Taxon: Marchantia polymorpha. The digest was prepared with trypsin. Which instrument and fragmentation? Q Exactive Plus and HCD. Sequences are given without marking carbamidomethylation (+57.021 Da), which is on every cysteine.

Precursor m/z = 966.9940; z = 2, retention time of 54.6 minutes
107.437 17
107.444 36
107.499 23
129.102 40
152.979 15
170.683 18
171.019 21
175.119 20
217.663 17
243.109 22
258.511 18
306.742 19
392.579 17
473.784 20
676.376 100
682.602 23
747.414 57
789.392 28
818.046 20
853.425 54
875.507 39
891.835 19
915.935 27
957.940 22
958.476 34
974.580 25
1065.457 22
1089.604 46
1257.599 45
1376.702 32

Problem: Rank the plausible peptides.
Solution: LNQNSSAEDVKAPGVFTR (confidence 99%)

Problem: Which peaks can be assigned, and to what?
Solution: 175.119 is y1+, 243.109 is int. NQ, 676.376 is y6+, 747.414 is y7+, 789.392 is y15++, 853.425 is y16++, 875.507 is y8+, 958.476 is parent-NH3++, 974.580 is y9+, 1089.604 is y10+, 1257.599 is b12+, 1376.702 is y13+

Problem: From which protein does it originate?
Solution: Low-temperature-induced 65 kDa protein (AXG93_1921s1000, A0A176WLX3), residues 248 to 265.